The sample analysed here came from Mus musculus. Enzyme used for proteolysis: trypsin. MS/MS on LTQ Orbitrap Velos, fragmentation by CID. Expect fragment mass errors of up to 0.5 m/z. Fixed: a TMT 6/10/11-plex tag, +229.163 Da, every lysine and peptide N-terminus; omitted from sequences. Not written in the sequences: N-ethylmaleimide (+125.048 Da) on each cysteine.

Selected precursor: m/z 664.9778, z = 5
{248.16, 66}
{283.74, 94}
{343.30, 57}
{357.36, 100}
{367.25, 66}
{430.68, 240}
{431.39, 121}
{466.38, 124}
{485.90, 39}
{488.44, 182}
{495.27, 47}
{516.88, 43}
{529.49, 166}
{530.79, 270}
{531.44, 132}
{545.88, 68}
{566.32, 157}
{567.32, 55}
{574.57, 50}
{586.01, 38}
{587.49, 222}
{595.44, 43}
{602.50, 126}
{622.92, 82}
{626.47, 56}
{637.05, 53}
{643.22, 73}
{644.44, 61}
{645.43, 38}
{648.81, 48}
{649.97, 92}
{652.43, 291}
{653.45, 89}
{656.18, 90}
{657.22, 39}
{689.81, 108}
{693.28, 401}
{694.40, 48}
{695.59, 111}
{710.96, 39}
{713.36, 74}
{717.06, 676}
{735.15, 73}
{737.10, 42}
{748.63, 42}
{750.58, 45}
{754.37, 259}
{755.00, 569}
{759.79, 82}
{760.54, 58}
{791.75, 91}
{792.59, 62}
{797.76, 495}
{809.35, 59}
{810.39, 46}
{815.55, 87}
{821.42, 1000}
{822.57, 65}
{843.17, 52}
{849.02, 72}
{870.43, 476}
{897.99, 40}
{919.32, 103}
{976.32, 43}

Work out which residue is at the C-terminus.
Lysine (K)

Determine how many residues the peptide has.
Number of residues: 20.

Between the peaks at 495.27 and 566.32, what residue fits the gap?
The interval measures 71.05 and matches alanine (A), residue mass 71.04.

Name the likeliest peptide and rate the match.
HQAFM(ox)AELASNKEWLDKIEK
Reliability: confident, 99%

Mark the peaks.
602.50: y6++, 695.59: y7++, 693.28: y11+++, 717.06: y12+++, 797.76: y14+++, 821.42: y15+++, 870.43: y16+++, 919.32: y17+++, 367.25: b1+, 495.27: b2+, 566.32: b3+, 283.74: b3++, 713.36: b4+, 357.36: b4++, 430.68: b5++, 466.38: b6++, 530.79: b7++, 587.49: b8++, 622.92: b9++, 488.44: y4++ or y2-NH3+, 567.32: b3+ isotope

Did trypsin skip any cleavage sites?
Total missed: 2 (after K12 and K17).

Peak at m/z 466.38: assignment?
The peak at m/z 466.38 is assigned to b6++, which represents the first 6 residues (HQAFMA), charge 2+.

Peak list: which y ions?
y6, y7, y11, y12, y14, y15, y16 and y17.